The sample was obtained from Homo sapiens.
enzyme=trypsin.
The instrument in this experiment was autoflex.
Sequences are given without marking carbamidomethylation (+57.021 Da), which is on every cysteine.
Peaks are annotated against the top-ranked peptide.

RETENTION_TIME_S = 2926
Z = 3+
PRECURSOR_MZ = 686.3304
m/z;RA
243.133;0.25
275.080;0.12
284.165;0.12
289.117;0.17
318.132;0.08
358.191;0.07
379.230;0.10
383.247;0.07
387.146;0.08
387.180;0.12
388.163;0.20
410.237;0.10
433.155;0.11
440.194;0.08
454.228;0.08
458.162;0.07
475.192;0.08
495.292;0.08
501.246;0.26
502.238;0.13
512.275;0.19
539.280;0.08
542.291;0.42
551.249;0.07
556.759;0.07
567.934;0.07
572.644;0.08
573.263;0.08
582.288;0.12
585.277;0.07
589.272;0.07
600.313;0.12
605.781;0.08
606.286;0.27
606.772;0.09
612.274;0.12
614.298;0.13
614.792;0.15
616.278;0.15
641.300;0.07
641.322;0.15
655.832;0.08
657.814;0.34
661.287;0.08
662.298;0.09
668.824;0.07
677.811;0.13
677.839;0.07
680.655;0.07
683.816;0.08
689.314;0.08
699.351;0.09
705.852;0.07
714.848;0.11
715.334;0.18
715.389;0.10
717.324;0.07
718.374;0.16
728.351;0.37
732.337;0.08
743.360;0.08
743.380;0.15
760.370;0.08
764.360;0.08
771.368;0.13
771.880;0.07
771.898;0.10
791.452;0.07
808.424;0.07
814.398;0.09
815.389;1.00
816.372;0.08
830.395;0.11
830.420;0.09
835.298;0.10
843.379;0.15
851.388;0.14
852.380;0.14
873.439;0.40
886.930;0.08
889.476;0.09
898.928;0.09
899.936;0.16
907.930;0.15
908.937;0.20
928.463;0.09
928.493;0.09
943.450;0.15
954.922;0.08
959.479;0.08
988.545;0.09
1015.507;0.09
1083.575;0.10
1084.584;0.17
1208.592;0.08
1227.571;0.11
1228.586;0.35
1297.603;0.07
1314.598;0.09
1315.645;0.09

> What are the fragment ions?
383.247 = y3 +VHK, 512.275 = y4 +E, 641.322 = y5 +E, 728.351 = y6 +S, 815.389 = y7 +S, 928.463 = y8 +L, 1015.507 = y9 +S, 1227.571 = y11 +PD, 614.298 = y11(2+), 1314.598 = y12 +S, 657.814 = y12(2+), 771.368 = y14(2+) +NL, 851.388 = y15(2+) +C, 907.930 = y16(2+) +I, 243.133 = b2 +LE, 743.380 = b6, 830.420 = b7 +S, 556.759 = y10-H2O(2+), 605.781 = y11-NH3(2+), 1297.603 = y12-NH3, 705.852 = y13-NH3(2+), 898.928 = y16-H2O(2+), 612.274 = b5-H2O, 680.655 = precursor-NH3(3+), 388.163 = internal ICN, 433.155 = internal SSEE, 475.192 = internal CNLS, 501.246 = internal ICNL

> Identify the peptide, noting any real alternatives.
LEICNLSPDSLSSEEVHK
How sure: 99%
Alternative assignments: none found

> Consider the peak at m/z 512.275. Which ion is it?
Peak m/z 512.275 -> y4: the last 4 residues (EVHK), charge 1+.